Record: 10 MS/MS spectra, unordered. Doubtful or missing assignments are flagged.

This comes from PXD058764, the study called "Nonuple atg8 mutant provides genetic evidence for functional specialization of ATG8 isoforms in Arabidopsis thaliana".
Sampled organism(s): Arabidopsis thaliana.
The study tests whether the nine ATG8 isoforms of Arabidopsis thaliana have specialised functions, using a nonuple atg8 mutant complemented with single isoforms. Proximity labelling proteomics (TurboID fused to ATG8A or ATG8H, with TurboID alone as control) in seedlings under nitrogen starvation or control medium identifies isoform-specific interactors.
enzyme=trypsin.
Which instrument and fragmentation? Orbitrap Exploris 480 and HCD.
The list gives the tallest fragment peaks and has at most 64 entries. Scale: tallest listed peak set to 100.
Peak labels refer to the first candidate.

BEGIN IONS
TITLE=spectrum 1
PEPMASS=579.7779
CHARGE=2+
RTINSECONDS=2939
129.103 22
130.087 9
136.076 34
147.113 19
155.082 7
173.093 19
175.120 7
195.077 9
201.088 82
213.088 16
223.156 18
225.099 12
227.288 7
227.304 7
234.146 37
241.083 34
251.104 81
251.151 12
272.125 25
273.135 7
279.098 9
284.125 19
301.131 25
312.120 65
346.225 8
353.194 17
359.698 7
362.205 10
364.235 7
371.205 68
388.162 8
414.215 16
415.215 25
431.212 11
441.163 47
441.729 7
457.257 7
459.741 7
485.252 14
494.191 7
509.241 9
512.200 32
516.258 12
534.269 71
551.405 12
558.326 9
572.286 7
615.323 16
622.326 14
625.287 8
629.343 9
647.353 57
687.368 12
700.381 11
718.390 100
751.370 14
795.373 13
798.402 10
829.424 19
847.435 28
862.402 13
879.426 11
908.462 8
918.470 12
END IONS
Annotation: y1-H2O+ = 129.103; y1-NH3+ = 130.087; immonium Y = 136.076; y1+ = 147.113; int. EA-CO = 173.093; int. EA = 201.088; a2+ = 213.088; int. HS = 225.099; y2+ = 234.146; b2+ = 241.083; int. AEA = 272.125; int. YH-CO = 273.135; a3+ = 284.125; int. YH = 301.131; b3+ = 312.120; y3-H2O+ = 353.194; y6++ = 359.698; y3+ = 371.205; int. YHS = 388.162; int. LYH = 414.215; y7-H2O++ = 415.215; b4+ = 441.163; y8++ = 459.741; int. ALYH = 485.252; b5-H2O+ = 494.191; b5+ = 512.200; y4-H2O+ = 516.258; y4+ = 534.269; b6+ = 625.287; y5-H2O+ = 629.343; y5+ = 647.353; y6-H2O+ = 700.381; y6+ = 718.390; y7-H2O+ = 829.424; y7+ = 847.435; y8+ = 918.470
Top hit: [Glu->pyro-Glu]-EEAEALYHSK
How sure: weak

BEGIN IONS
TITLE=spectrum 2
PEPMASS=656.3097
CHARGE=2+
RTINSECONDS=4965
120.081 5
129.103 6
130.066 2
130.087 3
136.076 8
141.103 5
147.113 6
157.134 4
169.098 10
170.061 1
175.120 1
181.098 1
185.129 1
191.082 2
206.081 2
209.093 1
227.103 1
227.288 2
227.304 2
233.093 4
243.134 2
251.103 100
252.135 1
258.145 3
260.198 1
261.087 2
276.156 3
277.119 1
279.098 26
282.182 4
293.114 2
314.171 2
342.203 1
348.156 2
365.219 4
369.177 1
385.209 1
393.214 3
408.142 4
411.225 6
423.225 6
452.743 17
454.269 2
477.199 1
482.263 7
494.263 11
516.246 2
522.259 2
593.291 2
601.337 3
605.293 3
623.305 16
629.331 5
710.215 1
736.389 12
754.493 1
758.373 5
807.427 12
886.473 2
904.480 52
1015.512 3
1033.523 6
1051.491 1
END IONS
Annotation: immonium F = 120.081; y1-H2O+ = 129.103; y1-NH3+ = 130.087; immonium Y = 136.076; int. PA-CO = 141.103; y1+ = 147.113; int. AI-CO = 157.134; int. PA = 169.098; int. AI = 185.129; int. EP-H2O = 209.093; int. EP = 227.103; int. IE = 243.134; a2+ = 251.103; y2-H2O+ = 258.145; b2-H2O+ = 261.087; y2+ = 276.156; int. FQ[Deamidated] = 277.119; b2+ = 279.098; int. PAI = 282.182; int. YE = 293.114; int. AIE = 314.171; int. EAF = 348.156; int. AIEA = 385.209; b3+ = 408.142; int. EPAI = 411.225; y3+ = 423.225; y8++ = 452.743; int. EAFQ[Deamidated] = 477.199; int. PAIEA = 482.263; y4+ = 494.263; y5-H2O+ = 605.293; y5+ = 623.305; int. PAIEAF = 629.331; y6+ = 736.389; y7+ = 807.427; y8-H2O+ = 886.473; y8+ = 904.480; y9-H2O+ = 1015.512; y9+ = 1033.523
Top hit: DYEPAIEAFQ[Deamidated]K
How sure: very strong
Calculated mass: 1310.6030 Da

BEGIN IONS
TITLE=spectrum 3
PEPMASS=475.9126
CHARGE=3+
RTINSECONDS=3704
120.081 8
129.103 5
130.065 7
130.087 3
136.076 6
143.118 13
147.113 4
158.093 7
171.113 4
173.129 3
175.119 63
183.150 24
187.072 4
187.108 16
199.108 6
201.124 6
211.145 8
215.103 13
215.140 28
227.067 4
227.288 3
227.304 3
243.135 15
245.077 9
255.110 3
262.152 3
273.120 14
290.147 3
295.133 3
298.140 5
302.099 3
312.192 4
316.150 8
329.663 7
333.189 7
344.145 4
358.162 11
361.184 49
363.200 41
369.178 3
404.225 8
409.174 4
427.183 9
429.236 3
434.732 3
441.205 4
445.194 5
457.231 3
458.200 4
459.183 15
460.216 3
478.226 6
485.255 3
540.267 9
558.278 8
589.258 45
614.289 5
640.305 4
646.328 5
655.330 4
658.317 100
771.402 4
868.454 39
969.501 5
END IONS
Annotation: y1-NH3+ = 158.093; int. TP-CO = 171.113; int. VT-CO = 173.129; y1+ = 175.119; int. PI-CO = 183.150; int. DV-CO = 187.108; int. TP = 199.108; int. VT = 201.124; int. PI = 211.145; int. DV = 215.103; a2+ = 215.140; int. ED-H2O = 227.067; b2+ = 243.135; int. ED = 245.077; int. DVT-H2O = 298.140; int. TPI = 312.192; int. DVT = 316.150; y6++ = 329.663; int. EDV = 344.145; b3+ = 358.162; y3+ = 363.200; a4+ = 429.236; y8++ = 434.732; int. EDVT = 445.194; b4+ = 457.231; y4-H2O+ = 460.216; y4+ = 478.226; y9++ = 485.255; b5-H2O+ = 540.267; b5+ = 558.278; y6-H2O+ = 640.305; b6+ = 655.330; y6+ = 658.317; y7+ = 771.402; y8+ = 868.454; y9+ = 969.501
Top hit: IEDVTPIPT[Dehydrated]DSTR
How sure: strong
Calculated mass: 1424.7147 Da

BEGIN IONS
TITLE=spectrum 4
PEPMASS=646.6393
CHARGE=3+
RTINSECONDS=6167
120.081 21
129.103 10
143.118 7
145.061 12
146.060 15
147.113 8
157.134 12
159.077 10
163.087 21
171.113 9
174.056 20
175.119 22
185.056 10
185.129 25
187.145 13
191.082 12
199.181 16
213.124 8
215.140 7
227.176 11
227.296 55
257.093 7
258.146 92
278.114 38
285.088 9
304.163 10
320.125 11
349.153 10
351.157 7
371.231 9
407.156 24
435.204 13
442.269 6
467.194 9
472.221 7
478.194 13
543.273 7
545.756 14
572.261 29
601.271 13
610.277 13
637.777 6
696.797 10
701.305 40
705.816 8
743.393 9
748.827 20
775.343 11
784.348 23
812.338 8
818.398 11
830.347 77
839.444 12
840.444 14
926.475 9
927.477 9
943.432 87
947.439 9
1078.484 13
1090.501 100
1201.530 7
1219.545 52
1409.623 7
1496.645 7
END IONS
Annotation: immonium F = 120.081; int. GL-CO = 143.118; b2+ = 145.061; int. LA-CO = 157.134; int. AS = 159.077; int. GL = 171.113; y1+ = 175.119; int. LA = 185.129; int. LL-CO = 199.181; int. LL = 227.176; b3+ = 258.146; int. SW[Trp->Kynurenin] = 278.114; y2+ = 304.163; int. W[Trp->Kynurenin]E = 320.125; int. ASW[Trp->Kynurenin] = 349.153; y5++ = 351.157; b4+ = 371.231; int. SW[Trp->Kynurenin]E = 407.156; y3+ = 435.204; b5+ = 442.269; int. W[Trp->Kynurenin]EF = 467.194; y7++ = 472.221; int. ASW[Trp->Kynurenin]E = 478.194; y8++ = 545.756; y4+ = 572.261; y9-H2O++ = 601.271; y9++ = 610.277; y10-NH3++ = 696.797; y5+ = 701.305; y11++ = 748.827; y12-H2O++ = 775.343; y12++ = 784.348; y6-H2O+ = 812.338; y6+ = 830.347; y7+ = 943.432; y8+ = 1090.501; y9-H2O+ = 1201.530; y9+ = 1219.545; y10+ = 1409.623; y11+ = 1496.645
Top hit: SGLLASW[Trp->Kynurenin]EFLEEHMER
How sure: strong
Calculated mass: 1936.8989 Da

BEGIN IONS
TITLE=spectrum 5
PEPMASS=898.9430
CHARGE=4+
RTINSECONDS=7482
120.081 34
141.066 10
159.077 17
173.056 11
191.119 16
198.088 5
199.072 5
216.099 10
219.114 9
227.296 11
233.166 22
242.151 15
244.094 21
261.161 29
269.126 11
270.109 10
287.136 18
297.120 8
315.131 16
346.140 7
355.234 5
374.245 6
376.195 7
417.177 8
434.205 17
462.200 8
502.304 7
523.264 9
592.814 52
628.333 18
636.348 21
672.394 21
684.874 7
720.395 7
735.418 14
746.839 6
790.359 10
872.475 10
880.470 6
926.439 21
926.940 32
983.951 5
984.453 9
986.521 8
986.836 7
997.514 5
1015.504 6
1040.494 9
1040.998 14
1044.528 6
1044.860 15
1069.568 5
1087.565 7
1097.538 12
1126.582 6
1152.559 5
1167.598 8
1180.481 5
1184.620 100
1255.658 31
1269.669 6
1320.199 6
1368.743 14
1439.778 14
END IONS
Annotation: immonium F = 120.081; b2+ = 173.056; int. AF-CO = 191.119; a3+ = 216.099; int. AF = 219.114; int. LF-CO = 233.166; b3+ = 244.094; int. LF = 261.161; a4+ = 287.136; b4-H2O+ = 297.120; b4+ = 315.131; y3+ = 376.195; a5+ = 434.205; b5+ = 462.200; y4+ = 523.264; y10++ = 592.814; y11++ = 628.333; y5+ = 636.348; y12++ = 684.874; y13++ = 720.395; y6+ = 735.418; y7+ = 872.475; y8+ = 986.521; y29+++ = 1044.528; y29+++ M+1 = 1044.860; y19++ = 1069.568; y9+ = 1087.565; y20++ = 1126.582; y10-NH3+ = 1167.598; y10+ = 1184.620; y11+ = 1255.658; y12+ = 1368.743; y13+ = 1439.778
Top hit: GN[Deamidated]AAFSSGDFTTAINHFTEAIALAPTNHVLFSNR
How sure: strong
Calculated mass: 3591.7383 Da

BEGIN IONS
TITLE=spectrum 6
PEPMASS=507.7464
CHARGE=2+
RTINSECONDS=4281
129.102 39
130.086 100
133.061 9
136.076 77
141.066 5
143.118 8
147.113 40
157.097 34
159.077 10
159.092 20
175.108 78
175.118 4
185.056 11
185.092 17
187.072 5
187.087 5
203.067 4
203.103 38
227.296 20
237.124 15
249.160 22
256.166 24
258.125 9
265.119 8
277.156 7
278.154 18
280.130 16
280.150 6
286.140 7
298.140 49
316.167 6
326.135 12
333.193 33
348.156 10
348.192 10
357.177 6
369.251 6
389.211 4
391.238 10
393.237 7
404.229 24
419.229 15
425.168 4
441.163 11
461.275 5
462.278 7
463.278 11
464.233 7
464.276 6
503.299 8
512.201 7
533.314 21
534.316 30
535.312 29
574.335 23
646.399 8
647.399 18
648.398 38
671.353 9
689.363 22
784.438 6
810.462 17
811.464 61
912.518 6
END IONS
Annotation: y1-H2O+ = 129.102; y1-NH3+ = 130.086; y1+ = 147.113; immonium W = 159.092; a2+ = 185.056; int. DAV = 286.140; a3+ = 298.140; y2-NH3+ = 316.167; b3+ = 326.135; y2+ = 333.193; int. DAVA = 357.177; y3+ = 404.229; b4+ = 441.163; y4+ = 503.299; b5+ = 512.201; y5+ = 574.335; y6-H2O+ = 671.353; y6+ = 689.363; y7-H2O+ = 784.438
Top hit: D[Dehydrated]DIDAVAWK
How sure: weak
Next best: DD[Dehydrated]IDAVAWK - weak
The site of the modification is ambiguous.

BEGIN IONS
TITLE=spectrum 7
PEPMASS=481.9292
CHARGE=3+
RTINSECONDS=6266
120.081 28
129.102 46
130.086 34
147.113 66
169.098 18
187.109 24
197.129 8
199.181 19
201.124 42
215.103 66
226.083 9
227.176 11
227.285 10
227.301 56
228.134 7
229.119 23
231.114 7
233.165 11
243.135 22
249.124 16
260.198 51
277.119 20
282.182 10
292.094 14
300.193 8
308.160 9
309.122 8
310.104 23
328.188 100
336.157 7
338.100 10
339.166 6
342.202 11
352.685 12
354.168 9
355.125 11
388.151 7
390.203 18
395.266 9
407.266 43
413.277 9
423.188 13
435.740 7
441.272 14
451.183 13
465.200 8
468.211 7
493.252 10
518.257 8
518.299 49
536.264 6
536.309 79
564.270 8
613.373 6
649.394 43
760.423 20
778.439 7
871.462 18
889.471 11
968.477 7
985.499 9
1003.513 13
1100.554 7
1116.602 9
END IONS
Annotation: immonium F = 120.081; y1-H2O+ = 129.102; y1-NH3+ = 130.086; y1+ = 147.113; a2+ = 187.109; int. LL-CO = 199.181; int. DL-CO = 201.124; b2+ = 215.103; int. NQ[Ammonia-loss] = 226.083; int. LL = 227.176; int. LN = 228.134; int. DL = 229.119; int. EI = 243.135; int. EF-CO = 249.124; y2+ = 260.198; int. EF = 277.119; a3+ = 300.193; b3+ = 328.188; int. Q[Ammonia-loss]EI-H2O = 336.157; int. LNQ[Ammonia-loss] = 339.166; int. DLL = 342.202; int. Q[Ammonia-loss]EI = 354.168; int. NQ[Ammonia-loss]E = 355.125; int. IEF = 390.203; y3+ = 407.266; a4+ = 413.277; b4+ = 441.272; int. LNQ[Ammonia-loss]E = 468.211; y8-H2O++ = 493.252; y4-H2O+ = 518.299; y4+ = 536.309; y5+ = 649.394; y6-H2O+ = 760.423; y6+ = 778.439; y7-H2O+ = 871.462; y7+ = 889.471; y8-H2O+ = 985.499; y8+ = 1003.513; y9+ = 1116.602
Top hit: VDLLNQ[Ammonia-loss]EIEFLK
How sure: weak
Next best: VDLLN[Ammonia-loss]QEIEFLK - very weak
The site of the modification is ambiguous.

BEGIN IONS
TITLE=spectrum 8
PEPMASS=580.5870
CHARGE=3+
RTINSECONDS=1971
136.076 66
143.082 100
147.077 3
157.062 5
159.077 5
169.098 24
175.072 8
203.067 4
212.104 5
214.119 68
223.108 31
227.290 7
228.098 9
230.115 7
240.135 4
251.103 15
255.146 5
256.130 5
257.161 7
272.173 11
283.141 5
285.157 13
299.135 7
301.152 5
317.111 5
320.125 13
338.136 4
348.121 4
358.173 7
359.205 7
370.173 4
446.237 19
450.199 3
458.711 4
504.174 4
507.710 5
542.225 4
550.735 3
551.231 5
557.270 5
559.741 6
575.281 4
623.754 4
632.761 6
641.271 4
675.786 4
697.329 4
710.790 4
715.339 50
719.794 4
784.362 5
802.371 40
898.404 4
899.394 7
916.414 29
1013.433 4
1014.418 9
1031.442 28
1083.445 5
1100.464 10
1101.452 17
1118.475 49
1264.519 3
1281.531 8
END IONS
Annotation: immonium Y = 136.076; b2+ = 143.082; int. SS-CO = 147.077; int. SS-H2O = 157.062; int. AS = 159.077; int. SS = 175.072; int. SD = 203.067; int. AAS-H2O = 212.104; b3+ = 214.119; int. SY-CO = 223.108; int. SGT[Dehydrated] = 228.098; int. AAS = 230.115; int. SY = 251.103; y2-NH3+ = 255.146; a4+ = 257.161; y2+ = 272.173; b4+ = 285.157; int. AAAS = 301.152; int. SDN = 317.111; int. SSY-H2O = 320.125; int. SSY = 338.136; y7++ = 358.173; y3+ = 359.205; y4+ = 446.237; y9-NH3++ = 450.199; y9++ = 458.711; y10-NH3++ = 507.710; y11-H2O++ = 550.735; y11-NH3++ = 551.231; y5-H2O+ = 557.270; y11++ = 559.741; y5+ = 575.281; y12-NH3++ = 632.761; y12++ = 641.271; y13-H2O++ = 675.786; y7-H2O+ = 697.329; y7+ = 715.339; y14-NH3++ = 719.794; y8-H2O+ = 784.362; y8+ = 802.371; y9-H2O+ = 898.404; y9-NH3+ = 899.394; y9+ = 916.414; y10-H2O+ = 1013.433; y10-NH3+ = 1014.418; y10+ = 1031.442; y11-H2O+ = 1100.464; y11-NH3+ = 1101.452; y11+ = 1118.475; y12-NH3+ = 1264.519; y12+ = 1281.531
Top hit: AAAASSYSDNSGT[Dehydrated]ESSPR
How sure: moderate
Next best: AAAASSYSDNSGTE[Dehydrated]SSPR - very weak
The site of the modification is ambiguous.

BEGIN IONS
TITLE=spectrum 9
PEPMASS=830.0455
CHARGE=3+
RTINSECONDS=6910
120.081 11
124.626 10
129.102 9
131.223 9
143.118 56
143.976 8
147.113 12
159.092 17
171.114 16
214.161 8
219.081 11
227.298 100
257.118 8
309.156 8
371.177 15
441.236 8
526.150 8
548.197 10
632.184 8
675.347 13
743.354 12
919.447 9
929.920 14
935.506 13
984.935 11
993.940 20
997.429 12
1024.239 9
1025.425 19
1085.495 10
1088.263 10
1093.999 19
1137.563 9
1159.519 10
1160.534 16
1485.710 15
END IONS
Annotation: immonium F = 120.081; y1-H2O+ = 129.102; a2+ = 143.118; y1+ = 147.113; immonium W = 159.092; b2+ = 171.114; int. MS = 219.081; b4-H2O+ = 371.177; y5+ = 675.347; y12++ = 743.354; y7+ = 935.506; y17-H2O++ = 984.935; y17++ = 993.940; y19-NH3++ = 1085.495; y19++ = 1093.999; y12+ = 1485.710
Top hit: GLMSIEDDAAPTQSDFIENWVK, carrying a sodium ion in place of a proton (+21.982 Da) at an undetermined site
How sure: weak

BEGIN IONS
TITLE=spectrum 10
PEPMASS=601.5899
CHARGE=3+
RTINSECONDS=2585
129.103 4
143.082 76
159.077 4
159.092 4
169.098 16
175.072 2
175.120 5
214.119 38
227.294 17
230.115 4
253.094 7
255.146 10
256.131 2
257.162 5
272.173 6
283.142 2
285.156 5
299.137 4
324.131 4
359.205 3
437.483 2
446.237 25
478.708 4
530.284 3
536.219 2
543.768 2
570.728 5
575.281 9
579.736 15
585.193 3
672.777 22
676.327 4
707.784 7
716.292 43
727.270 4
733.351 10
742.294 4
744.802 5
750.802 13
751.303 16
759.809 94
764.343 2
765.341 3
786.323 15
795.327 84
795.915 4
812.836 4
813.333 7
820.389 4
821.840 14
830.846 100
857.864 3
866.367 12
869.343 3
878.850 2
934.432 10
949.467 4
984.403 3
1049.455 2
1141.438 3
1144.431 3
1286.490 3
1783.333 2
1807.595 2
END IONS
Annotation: b2+ = 143.082; int. AS = 159.077; immonium W = 159.092; int. SS = 175.072; y1+ = 175.120; b3+ = 214.119; int. AAS = 230.115; y2-NH3+ = 255.146; a4+ = 257.162; y2+ = 272.173; b4+ = 285.156; y3+ = 359.205; y4+ = 446.237; y10++ = 536.219; y11-H2O++ = 570.728; y5+ = 575.281; y11++ = 579.736; y12++ = 672.777; y6+ = 676.327; y13-NH3++ = 707.784; y13++ = 716.292; y7+ = 733.351; y14-H2O++ = 750.802; y14-NH3++ = 751.303; y14++ = 759.809; y15-H2O++ = 786.323; y15++ = 795.327; y8+ = 820.389; y16-H2O++ = 821.840; y16++ = 830.846; y17++ = 866.367; b9+ = 869.343; y9+ = 934.432; y11-NH3+ = 1141.438
Top hit: AAAASSWSDNSGTESSPR + a sodium ion in place of a proton (+21.982 Da) (site open)
How sure: strong